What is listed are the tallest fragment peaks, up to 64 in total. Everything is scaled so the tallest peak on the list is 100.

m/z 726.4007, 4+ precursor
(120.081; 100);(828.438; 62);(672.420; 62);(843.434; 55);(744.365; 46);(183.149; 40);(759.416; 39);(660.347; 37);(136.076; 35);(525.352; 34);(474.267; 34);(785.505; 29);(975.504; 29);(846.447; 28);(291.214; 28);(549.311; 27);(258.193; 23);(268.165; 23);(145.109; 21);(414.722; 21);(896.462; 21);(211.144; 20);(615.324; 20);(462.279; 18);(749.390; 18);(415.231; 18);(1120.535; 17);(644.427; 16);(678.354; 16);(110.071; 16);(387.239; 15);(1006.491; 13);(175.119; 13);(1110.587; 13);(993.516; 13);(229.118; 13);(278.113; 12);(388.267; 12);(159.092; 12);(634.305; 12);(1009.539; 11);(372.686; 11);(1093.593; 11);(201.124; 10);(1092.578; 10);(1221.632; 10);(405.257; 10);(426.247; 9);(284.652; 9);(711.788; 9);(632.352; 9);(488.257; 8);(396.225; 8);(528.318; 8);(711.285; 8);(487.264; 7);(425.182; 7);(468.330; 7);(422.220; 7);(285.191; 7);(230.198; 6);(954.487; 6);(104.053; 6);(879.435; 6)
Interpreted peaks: 110.071 (immonium H); 120.081 (immonium F); 145.109 (intact tag); 183.149 (int PI-CO); 201.124 (int SL); 211.144 (int PI); 230.198 (a_1); 258.193 (b_1); 268.165 (int PIG); 291.214 (y_1); 396.225 (int PLGQ); 405.257 (y_2); 415.231 (int PIGF); 462.279 (y_3); 468.330 (b_3); 525.352 (b_4); 528.318 (int PIGFI); 549.311 (y_4); 615.324 (y_10-H2O^2); 644.427 (a_5); 660.347 (y_5-H2O); 672.420 (b_5); 678.354 (y_5); 749.390 (y_6); 785.505 (b_6); 879.435 (y_7-NH3); 896.462 (y_7); 954.487 (y_17^2); 1009.539 (y_8); 1092.578 (y_9-H2O); 1110.587 (y_9)
Top hit: [iTRAQ4plex]-IPIGFIPLGQTSSLSHTLFAESGNK[iTRAQ4plex]
Confidence: secure, 99%
Next best: nothing close
Elemental formula: C127[13C]6H212N32[15N]2O38
Cleavages seen: 15 of 24
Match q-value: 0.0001
Neutral mass: 2901.574 Da
Order taken from the database: P2-I3, P7-L8, G9-H16

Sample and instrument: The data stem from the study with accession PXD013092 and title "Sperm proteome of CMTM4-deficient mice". The specimen is from Mus musculus. Conditions of this sample: material: sperm; itraq mix: Cmtm4 knockout and wild type. The enzyme used for digestion was trypsin. Measurements were performed with Q Exactive as the instrument.